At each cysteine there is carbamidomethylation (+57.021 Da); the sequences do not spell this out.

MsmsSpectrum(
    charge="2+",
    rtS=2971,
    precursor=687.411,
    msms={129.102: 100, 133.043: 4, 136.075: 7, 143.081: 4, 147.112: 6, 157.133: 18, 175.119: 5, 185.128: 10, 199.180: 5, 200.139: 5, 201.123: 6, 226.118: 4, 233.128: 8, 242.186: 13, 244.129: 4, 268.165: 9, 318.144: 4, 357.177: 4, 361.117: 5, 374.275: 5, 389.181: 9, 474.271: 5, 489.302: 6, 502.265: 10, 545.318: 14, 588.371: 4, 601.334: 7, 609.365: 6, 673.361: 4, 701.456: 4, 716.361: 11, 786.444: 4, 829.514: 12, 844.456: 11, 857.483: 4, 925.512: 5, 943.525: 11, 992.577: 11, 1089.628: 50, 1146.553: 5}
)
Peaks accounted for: 147.112 y1 | 374.275 y3 | 489.302 y4 | 588.371 y5 | 701.456 y6 | 829.514 y8 | 992.577 y9 | 1089.628 y10 | 609.365 y11++ | 673.361 b6 | 786.444 b7 | 268.165 b2-NH3 | 129.102 a1 | 157.133 int. AL-CO | 185.128 int. AL | 244.129 int. DK | 318.144 int. PYG | 389.181 int. PYGA | 502.265 int. PYGAL | 601.334 int. PYGALV | 136.075 imm. Y
Ranked matches:
1. (carb)-LKPYGALVDKVK [confident]
Formula: C64H108N16O17; Monoisotopic mass: 1372.8078 Da; Matched intensity: 69%; Backbone bonds with an ion: 9 of 11; Protein match: Collagen alpha-1(VI) chain (COL6A1, P12109); Precursor neutral mass: 1372.807 Da

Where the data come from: Taxonomy: Homo sapiens. Sample conditions: clinical group: histologically normal; time: fetal; material: ovary; extract: basic reversed-phase peptide fractionation; method: basic reversed-phase fractionation, LTQ Orbitrap Elite; fraction: 22. Enzymatic digestion was performed using trypsin. The data were collected using HCD fragmentation.